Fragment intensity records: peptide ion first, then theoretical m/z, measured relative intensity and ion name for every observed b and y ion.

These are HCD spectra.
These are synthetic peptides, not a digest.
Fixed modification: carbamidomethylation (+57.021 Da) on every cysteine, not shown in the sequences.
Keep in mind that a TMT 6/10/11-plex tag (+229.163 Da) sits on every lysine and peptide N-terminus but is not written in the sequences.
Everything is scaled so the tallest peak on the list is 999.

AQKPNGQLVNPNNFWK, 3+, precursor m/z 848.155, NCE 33
301.207 136 b1
376.276 590 y1
393.766 136 b3 2+
429.266 136 b2
499.313 91 b5 2+
517.785 182 y6 2+
527.824 91 b6 2+
562.355 409 y2
574.806 45 y7 2+
591.853 908 b7 2+
648.395 863 b8 2+
697.930 681 b9 2+
709.423 227 y3
754.951 999 b10 2+
786.524 136 b3
823.466 227 y4
860.499 91 b12 2+
917.520 91 b13 2+
937.509 91 y5
991.055 45 b14 2+
1034.562 590 y6
1148.605 272 y7
1182.700 91 b7
1247.673 91 y8
1295.784 45 b8
1394.852 45 b9
1508.895 91 b10

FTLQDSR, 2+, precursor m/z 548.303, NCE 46
175.119 470 y1
262.151 999 y2
377.178 50 y3
377.239 310 b1
478.286 450 b2
505.237 30 y4
591.370 140 b3
618.321 30 y5
719.368 50 y6
834.456 50 b5

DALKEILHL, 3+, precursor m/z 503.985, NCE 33
132.102 10 y1
269.161 230 y2
345.197 10 b1
382.245 30 y3
416.234 10 b2
443.792 60 b4 2+
495.329 10 y4
508.313 320 b5 2+
564.855 549 b6 2+
621.397 999 b7 2+
689.927 30 b8 2+

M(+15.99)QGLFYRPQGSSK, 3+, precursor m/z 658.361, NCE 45
376.276 330 y1
377.206 60 b1
416.740 110 y6 2+
463.308 270 y2
494.790 50 y7 2+
505.264 30 b2
550.340 200 y3
562.286 100 b3
576.322 70 y8 2+
607.361 629 y4
649.856 80 y9 2+
675.370 250 b4
706.398 60 y10 2+
734.909 170 y11 2+
735.420 360 y5
798.938 180 y12 2+
822.438 50 b5
832.473 999 y6
1141.603 40 b7
1151.637 20 y8
1298.705 40 y9
1423.735 60 b10
1468.811 30 y11
1510.767 30 b11

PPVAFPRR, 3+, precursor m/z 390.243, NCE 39
175.119 999 y1
214.640 180 y3 2+
288.174 90 y4 2+
323.693 50 y5 2+
327.223 559 b1
331.220 30 y2
373.227 20 y6 2+
421.753 310 y7 2+
424.276 30 b2
428.273 310 y3
523.344 529 b3
575.341 70 y4
594.381 390 b4
646.378 100 y5
741.450 30 b5
745.447 40 y6
842.500 210 y7

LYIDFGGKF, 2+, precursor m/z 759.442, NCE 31
343.254 509 b1
506.318 430 b2
523.344 50 y2
580.366 90 y3
619.402 270 b3
637.387 290 y4
676.903 360 b8 2+
734.429 999 b4
784.456 949 y5
881.497 160 b5
899.482 480 y6
938.518 80 b6
995.540 70 b7
1012.567 380 y7
1175.630 599 y8

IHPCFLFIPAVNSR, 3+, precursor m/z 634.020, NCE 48
175.119 130 y1
240.660 80 b2 2+
262.151 40 y2
289.187 40 b3 2+
322.180 20 y6 2+
343.254 539 b1
369.202 330 b4 2+
376.194 50 y3
442.736 70 b5 2+
475.262 70 y4
480.313 999 b2
546.299 100 y5
577.366 10 b3
643.352 340 y6
737.397 20 b4
756.436 40 y7
884.465 20 b5
903.505 40 y8
1016.589 10 y9

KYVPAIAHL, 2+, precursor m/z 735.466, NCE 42
269.161 779 y2
340.198 160 y3
453.282 20 y4
473.810 130 b4 2+
509.328 999 b5 2+
565.871 240 b6 2+
587.428 549 b1
601.389 90 b7 2+
621.372 50 y6
750.491 549 b2
849.560 519 b3
946.613 40 b4
1017.650 290 b5
1130.734 130 b6
1201.771 60 b7

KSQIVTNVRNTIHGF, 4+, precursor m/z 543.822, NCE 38
166.086 330 y1
223.108 210 y2
294.218 60 b1 2+
337.734 30 b2 2+
360.167 220 y3
401.763 270 b3 2+
458.305 280 b4 2+
495.649 110 b9 3+
507.839 150 b5 2+
533.663 180 b10 3+
567.346 999 b11 3+
587.428 20 b1
605.040 490 b12 3+
615.385 150 b7 2+
650.727 50 b13 3+
664.919 60 b8 2+
742.969 20 b9 2+
799.991 20 b10 2+
850.515 120 b11 2+
907.057 50 b12 2+
1158.601 10 y10

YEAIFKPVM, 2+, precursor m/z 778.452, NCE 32
393.234 140 b1
522.276 200 b2
593.313 200 b3
605.865 999 b6 2+
654.392 40 b7 2+
703.437 170 y4
703.926 470 b8 2+
706.397 230 b4
850.506 240 y5
853.466 150 b5
963.590 130 y6
1034.627 240 y7
1163.670 160 y8
1210.724 50 b6

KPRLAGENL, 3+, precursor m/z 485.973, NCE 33
132.102 521 y1
246.145 174 y2
294.218 369 b1 2+
420.795 109 b3 2+
512.855 87 b5 2+
541.366 152 b6 2+
587.428 109 b1
605.887 999 b7 2+
662.909 977 b8 2+
869.484 130 y8

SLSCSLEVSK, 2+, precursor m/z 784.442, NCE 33
317.202 769 b1
376.276 839 y1
430.286 649 b2
463.308 999 y2
517.318 350 b3
562.376 460 y3
677.349 270 b4
691.419 320 y4
764.381 200 b5
804.503 150 y5
877.465 160 b6
891.535 190 y6
1006.508 320 b7
1105.576 160 b8
1138.598 140 y8
1192.608 90 b9